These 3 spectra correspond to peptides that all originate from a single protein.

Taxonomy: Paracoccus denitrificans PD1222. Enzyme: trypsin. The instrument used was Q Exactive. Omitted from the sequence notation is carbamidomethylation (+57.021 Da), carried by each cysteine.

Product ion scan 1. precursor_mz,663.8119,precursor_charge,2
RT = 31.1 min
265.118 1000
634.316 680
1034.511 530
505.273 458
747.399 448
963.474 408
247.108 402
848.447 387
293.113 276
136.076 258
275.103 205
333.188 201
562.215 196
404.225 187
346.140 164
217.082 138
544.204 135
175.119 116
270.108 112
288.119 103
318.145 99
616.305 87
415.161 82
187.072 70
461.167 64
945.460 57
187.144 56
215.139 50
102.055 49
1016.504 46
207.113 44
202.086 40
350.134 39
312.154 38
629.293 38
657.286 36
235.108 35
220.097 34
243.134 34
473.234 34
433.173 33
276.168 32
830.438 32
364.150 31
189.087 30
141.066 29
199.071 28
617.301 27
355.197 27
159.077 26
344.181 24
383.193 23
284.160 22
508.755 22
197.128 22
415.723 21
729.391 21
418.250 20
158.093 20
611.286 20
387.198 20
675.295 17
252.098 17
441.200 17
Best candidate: EYADTLETAGTR (confident)
Peak annotations:
y1	175.12
y2	276.17
y3	333.19
y4	404.23
y5	505.27
y6	634.32
y7	747.40
y8	848.45
y9	963.47
y10	1034.51
b2	293.11
b3	364.15
y1-NH3	158.09
y4-NH3	387.20
y6-H2O	616.31
y7-H2O	729.39
y8-H2O	830.44
y8-H2O++	415.72
y9-H2O	945.46
y9-H2O++	473.23
y10-H2O	1016.50
y10-H2O++	508.76
b2-H2O	275.10
b3-H2O	346.14
b4-H2O	461.17
b5-H2O	562.22
b6-H2O	675.30
a1	102.06
a2	265.12
internal GT-H2O	141.07
internal GT	159.08
internal AD	187.07
internal TL-CO	187.14
internal DT-CO	189.09
internal TL-H2O	197.13
internal DT-H2O	199.07
internal YA-CO	207.11
internal TL	215.14
internal DT	217.08
internal YA	235.11
internal LE	243.13
internal ADT-H2O	270.11
internal ADT	288.12
internal TLE	344.18
internal YAD	350.13
immonium Y	136.08

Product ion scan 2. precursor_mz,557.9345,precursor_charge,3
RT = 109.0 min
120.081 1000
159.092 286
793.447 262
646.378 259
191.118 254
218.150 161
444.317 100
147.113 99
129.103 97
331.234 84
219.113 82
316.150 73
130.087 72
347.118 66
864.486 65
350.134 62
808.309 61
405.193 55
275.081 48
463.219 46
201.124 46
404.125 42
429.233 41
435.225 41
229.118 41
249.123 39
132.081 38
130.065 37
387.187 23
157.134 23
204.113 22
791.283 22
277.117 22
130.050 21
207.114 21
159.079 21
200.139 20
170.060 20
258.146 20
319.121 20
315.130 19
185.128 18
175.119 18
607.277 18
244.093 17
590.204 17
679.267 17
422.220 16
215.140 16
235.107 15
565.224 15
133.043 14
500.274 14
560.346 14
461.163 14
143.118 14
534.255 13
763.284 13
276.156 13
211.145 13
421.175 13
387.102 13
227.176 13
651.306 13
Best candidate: AFWCNEAFSDLLAK (confident)
Peak annotations:
y1	147.11
y2	218.15
y3	331.23
y4	444.32
y6	646.38
y7	793.45
y8	864.49
y13+++	534.26
b2	219.11
b3	405.19
b4	565.22
b5	679.27
b6	808.31
y1-H2O	129.10
y1-NH3	130.09
y2-H2O	200.14
y2-NH3	201.12
b6-NH3	791.28
a2	191.12
internal LA-CO	157.13
internal LA	185.13
internal FS-CO	207.11
internal LL	227.18
internal DL	229.12
internal FS	235.11
internal NE	244.09
internal CN	275.08
internal NEA	315.13
internal SDL	316.15
internal WC-CO	319.12
internal WC	347.12
internal FSD	350.13
internal CNE	404.13
internal AFSD	421.18
internal SDLL	429.23
internal WCN	461.16
internal FSDL	463.22
internal WCNE	590.20
immonium F	120.08
immonium C(cam)	133.04
immonium W	159.09

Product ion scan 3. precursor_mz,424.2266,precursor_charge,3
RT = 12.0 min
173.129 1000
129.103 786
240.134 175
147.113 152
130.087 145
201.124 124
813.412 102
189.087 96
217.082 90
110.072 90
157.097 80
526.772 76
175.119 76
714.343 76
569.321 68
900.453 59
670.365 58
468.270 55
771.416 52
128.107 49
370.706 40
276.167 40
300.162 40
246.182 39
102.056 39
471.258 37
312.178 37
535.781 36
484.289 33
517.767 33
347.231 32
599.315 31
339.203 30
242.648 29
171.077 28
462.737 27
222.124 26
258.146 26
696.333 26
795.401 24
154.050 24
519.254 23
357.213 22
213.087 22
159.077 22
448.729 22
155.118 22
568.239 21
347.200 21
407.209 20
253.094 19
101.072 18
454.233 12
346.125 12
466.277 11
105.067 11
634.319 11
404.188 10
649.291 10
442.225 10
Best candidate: SIEKVDDHTVK (confident)
Peak annotations:
y1	147.11
y2	246.18
y3	347.23
y4	484.29
y4++	242.65
y5	599.32
y5++	300.16
y6	714.34
y7	813.41
y7++	407.21
y8++	471.26
y9++	535.78
b2	201.12
y1-H2O	129.10
y1-NH3	130.09
y4-H2O	466.28
y6-H2O	696.33
y7-H2O	795.40
y9-H2O++	526.77
a2	173.13
internal EK-H2O	240.13
internal DH	253.09
internal EK	258.15
internal EKV-H2O	339.20
internal EKV	357.21
immonium E	102.06
immonium H	110.07

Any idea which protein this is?
Extracellular solute-binding protein, family 5 (Pden_1671, A1B2M4).

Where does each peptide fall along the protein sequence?
SIEKVDDHTVK (155-165), EYADTLETAGTR (190-201), AFWCNEAFSDLLAK (462-475).

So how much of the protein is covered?
A total of 37 of 538 residues (7%).